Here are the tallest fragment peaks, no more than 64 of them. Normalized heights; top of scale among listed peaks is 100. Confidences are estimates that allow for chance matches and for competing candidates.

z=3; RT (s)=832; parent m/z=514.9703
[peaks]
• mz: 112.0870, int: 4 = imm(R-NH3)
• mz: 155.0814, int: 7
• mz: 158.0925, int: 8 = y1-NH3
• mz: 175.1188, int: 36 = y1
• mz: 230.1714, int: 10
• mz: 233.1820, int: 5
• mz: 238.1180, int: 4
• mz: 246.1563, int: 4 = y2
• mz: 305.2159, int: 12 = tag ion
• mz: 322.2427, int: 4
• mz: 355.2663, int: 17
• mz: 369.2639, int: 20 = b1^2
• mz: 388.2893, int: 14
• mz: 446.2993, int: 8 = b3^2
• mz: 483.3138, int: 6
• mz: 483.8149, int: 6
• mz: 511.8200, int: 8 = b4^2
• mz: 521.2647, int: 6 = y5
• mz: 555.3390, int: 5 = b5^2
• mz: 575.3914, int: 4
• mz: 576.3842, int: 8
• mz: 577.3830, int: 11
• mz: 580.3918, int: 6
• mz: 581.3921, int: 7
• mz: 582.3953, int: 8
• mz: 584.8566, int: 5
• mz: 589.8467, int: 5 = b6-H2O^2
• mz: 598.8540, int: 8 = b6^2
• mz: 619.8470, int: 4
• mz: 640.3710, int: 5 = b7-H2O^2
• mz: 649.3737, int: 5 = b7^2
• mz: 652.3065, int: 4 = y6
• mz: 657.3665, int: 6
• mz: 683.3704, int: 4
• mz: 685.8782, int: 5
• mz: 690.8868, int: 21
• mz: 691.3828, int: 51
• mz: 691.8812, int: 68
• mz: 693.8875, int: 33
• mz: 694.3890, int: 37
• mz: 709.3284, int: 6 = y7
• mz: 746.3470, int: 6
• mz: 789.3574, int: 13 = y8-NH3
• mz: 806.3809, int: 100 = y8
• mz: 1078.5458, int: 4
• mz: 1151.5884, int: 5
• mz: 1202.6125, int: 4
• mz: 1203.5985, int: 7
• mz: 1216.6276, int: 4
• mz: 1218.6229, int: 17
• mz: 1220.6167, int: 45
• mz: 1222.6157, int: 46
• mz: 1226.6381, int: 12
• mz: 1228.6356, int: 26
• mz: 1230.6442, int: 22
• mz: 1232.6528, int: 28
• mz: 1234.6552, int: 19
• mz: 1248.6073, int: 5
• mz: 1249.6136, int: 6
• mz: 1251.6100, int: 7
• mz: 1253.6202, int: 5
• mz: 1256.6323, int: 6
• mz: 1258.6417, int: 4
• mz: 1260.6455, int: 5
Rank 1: [+304.2071]-K[+304.2071]PGMSSTAR
Assignment confidence: 0.99
Not ruled out: nothing close
Calculated monoisotopic mass: 1541.8845 Da
Precursor error: +3.0 ppm
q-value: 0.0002
Protein: Charged multivesicular body protein 4c (CHMP4C, Q96CF2)
Protein's organism: Homo sapiens
Precursor neutral mass: 1541.889 Da
Residues whose order the peaks leave open: none

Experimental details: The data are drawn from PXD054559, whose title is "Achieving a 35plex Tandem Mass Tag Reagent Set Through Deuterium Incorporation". Species: Homo sapiens. Sample details: material: cells. Proteins were cut into peptides with trypsin. Fragmented by HCD.